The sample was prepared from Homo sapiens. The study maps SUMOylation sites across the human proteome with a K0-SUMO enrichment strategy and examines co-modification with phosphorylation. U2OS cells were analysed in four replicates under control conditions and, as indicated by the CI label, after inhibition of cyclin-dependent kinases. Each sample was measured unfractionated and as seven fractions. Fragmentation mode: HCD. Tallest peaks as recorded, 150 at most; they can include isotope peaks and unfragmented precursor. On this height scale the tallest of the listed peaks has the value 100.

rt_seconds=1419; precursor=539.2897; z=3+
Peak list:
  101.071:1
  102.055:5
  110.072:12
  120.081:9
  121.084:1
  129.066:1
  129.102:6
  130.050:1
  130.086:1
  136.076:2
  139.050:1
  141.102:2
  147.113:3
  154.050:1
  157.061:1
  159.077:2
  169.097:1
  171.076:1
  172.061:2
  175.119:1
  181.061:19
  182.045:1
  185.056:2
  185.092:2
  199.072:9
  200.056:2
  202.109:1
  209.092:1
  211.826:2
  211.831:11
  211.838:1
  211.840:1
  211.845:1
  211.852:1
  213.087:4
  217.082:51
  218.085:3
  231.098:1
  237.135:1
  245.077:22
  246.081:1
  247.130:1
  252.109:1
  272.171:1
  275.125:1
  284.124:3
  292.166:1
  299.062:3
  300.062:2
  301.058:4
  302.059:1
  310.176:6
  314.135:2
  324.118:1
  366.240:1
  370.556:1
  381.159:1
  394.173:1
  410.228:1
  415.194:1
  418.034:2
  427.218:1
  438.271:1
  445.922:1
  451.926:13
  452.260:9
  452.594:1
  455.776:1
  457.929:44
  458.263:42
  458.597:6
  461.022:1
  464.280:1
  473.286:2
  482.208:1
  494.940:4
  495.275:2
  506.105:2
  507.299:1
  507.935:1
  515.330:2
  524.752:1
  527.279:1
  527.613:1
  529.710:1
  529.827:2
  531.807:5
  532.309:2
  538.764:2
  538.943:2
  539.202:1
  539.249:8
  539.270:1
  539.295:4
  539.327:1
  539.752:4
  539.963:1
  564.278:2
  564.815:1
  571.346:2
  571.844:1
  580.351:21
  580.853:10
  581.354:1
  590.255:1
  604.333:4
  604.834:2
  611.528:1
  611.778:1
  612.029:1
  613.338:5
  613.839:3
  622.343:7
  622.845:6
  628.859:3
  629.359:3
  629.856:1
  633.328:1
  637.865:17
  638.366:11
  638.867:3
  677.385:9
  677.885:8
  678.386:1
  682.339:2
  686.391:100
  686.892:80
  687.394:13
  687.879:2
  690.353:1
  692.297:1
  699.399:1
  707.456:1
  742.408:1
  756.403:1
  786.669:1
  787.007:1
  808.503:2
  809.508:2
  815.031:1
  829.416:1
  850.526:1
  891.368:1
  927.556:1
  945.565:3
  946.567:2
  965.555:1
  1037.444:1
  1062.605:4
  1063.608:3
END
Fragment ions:
m/z 686.391: y11^2+
m/z 686.892: y11^2+ isotope
m/z 217.082: a2
m/z 457.929: y11^3+
m/z 458.263: y11^3+ isotope
m/z 245.077: b2
m/z 580.351: y9^2+
m/z 637.865: y10^2+
m/z 687.394: y11^2+ 2nd isotope
m/z 110.072: immonium H
m/z 638.366: y10^2+ isotope
m/z 580.853: y9^2+ isotope
m/z 677.385: y11-H2O^2+
m/z 677.885: y11-H2O^2+ isotope
m/z 129.102: y1-H2O
m/z 458.597: y11^3+ 2nd isotope
m/z 310.176: y2
m/z 102.055: immonium E
m/z 213.087: int(PD)
m/z 218.085: a2 isotope
m/z 147.113: y1
m/z 945.565: y7
m/z 628.859: y10-H2O^2+
m/z 638.867: y10^2+ 2nd isotope
m/z 629.359: y10-H2O^2+ isotope
m/z 473.286: y7^2+
m/z 136.076: immonium Y
m/z 185.092: int(PD-CO)
m/z 314.135: a3
m/z 946.567: y7 isotope
m/z 529.827: y8^2+
m/z 808.503: y6
m/z 571.346: y9-H2O^2+
m/z 564.278: int(PDTLH)
m/z 809.508: y6 isotope
m/z 581.354: y9^2+ 2nd isotope
m/z 629.856: y10-H2O^2+ 2nd isotope
m/z 246.081: b2 isotope
m/z 678.386: y11-H2O^2+ 2nd isotope
m/z 427.218: int(PDTL)
m/z 292.166: y2-H2O
m/z 130.086: y1-NH3
m/z 707.456: y5
m/z 438.271: y3
m/z 324.118: b3-H2O
m/z 571.844: y9-H2O^2+ isotope
m/z 464.280: y7-H2O^2+
m/z 927.556: y7-H2O
Suggested sequence: DEPDTLHTRLKYK
Probability correct: 0.99
Modified residues: none; Molecular formula: C71H114N20O23; Precursor mass error: +6.6 ppm; Bonds covered: 10 of 12; Observed mass: 1614.847 Da